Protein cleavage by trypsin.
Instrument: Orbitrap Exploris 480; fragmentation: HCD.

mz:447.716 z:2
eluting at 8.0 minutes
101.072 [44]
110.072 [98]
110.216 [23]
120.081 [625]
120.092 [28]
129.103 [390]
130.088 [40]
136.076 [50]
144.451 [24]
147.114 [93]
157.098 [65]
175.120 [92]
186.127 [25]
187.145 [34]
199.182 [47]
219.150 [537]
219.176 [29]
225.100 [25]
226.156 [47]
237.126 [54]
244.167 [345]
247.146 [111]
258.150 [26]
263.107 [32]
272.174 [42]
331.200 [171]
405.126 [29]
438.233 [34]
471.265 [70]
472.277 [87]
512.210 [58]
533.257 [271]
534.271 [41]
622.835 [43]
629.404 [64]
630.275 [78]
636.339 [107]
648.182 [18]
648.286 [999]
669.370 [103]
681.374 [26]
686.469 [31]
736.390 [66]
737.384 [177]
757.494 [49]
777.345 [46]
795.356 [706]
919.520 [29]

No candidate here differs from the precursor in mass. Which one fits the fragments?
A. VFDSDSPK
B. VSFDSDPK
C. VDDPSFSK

A, peptide VFDSDSPK. Ion types: b and y; matched: 7 for A, 3 for B and 2 for C.

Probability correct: 0.99
Interpreted peaks:
| m/z | ion |
|---|---|
| 648.286 | y6 |
| 795.356 | y7 |
| 120.081 | Imm-F |
| 219.150 | a2 |
| 129.103 | y1-18 |
| 244.167 | y2 |
| 533.257 | y5 |
| 331.200 | y3 |
| 247.146 | b2 |
| 147.114 | y1 |
| 630.275 | y6-18 |
| 226.156 | y2-18 |
| 777.345 | y7-18 |
| 130.088 | y1-17 |
| 263.107 | internal FD |
| 405.126 | internal DSDS |